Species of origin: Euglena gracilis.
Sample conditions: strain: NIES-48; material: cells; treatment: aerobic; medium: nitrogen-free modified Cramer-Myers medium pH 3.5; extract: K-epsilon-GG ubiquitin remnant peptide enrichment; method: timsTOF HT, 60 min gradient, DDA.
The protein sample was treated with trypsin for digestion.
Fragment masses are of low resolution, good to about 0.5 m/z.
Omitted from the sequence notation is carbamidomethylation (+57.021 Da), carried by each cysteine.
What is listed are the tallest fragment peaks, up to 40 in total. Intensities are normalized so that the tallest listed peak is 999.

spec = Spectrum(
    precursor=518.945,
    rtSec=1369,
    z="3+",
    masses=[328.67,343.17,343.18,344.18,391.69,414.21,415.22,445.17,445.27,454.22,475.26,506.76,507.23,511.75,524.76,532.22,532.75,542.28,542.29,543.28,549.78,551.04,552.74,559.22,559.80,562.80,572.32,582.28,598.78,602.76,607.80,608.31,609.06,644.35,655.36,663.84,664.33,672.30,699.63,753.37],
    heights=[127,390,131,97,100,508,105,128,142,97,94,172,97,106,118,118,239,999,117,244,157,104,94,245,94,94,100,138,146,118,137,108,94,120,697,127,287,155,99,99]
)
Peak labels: 343.17 [y3]; 414.21 [y4]; 415.22 [y4 isotope]; 507.23 [b8^2+]; 542.28 [y5]; 549.78 [y9^2+]; 655.36 [y6 or b11^2+]; 663.84 [y11^2+]
Top hit: DIIDSNK[+114.0429]IQAPAR, probability 99%
Calculated mass: 1553.8162 Da
Bond coverage: 5 of 12
Protein match: 60S large subunit ribosomal protein uL10 (A0A7L5NT17)
Measured neutral mass: 1553.813 Da